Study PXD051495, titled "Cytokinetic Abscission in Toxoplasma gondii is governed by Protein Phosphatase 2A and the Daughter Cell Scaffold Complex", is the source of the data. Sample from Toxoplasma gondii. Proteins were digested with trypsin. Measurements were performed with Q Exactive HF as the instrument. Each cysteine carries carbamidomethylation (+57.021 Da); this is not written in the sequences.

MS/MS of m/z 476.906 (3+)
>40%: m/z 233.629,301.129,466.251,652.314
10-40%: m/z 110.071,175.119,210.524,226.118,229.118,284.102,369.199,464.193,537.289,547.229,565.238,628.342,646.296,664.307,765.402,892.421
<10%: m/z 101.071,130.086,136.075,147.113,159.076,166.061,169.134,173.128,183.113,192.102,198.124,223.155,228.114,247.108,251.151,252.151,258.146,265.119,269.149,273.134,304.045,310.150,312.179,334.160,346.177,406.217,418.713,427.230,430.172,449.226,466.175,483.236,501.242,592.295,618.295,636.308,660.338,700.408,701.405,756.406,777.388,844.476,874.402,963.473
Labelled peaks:
* 175.119 = y1 +R
* 312.179 = y2 +H
* 369.199 = y3 +G
* 466.251 = y4 +P
* 233.629 = y4^2+
* 537.289 = y5 +A
* 269.149 = y5^2+
* 652.314 = y6 +D
* 765.402 = y7 +I
* 301.129 = b2 +YH
* 464.193 = b3 +Y
* 565.238 = b4 +T
* 664.307 = b5 +V
* 777.388 = b6 +I
* 892.421 = b7 +D
* 449.226 = y4-NH3
* 547.229 = b4-H2O
* 646.296 = b5-H2O
* 874.402 = b7-H2O
* 273.134 = a2
* 226.118 = int APG
* 229.118 = int ID
* 247.108 = int YT-H2O
* 265.119 = int YT
* 501.242 = int HYTV
* 110.071 = imm(H)
* 136.075 = imm(Y)
Plausible peptides:
* YHYTVIDAPGHR 0.99
PTMs: none; Theoretical neutral mass: 1427.6946 Da; Explained intensity: 73%; Backbone bonds with an ion: 10 of 11; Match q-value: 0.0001; From protein: Elongation factor 1-alpha (TGME49_286420, A0A125YKL3); Location: 85-96; Organism: Toxoplasma gondii; Residues whose order the peaks leave open: Y1-H2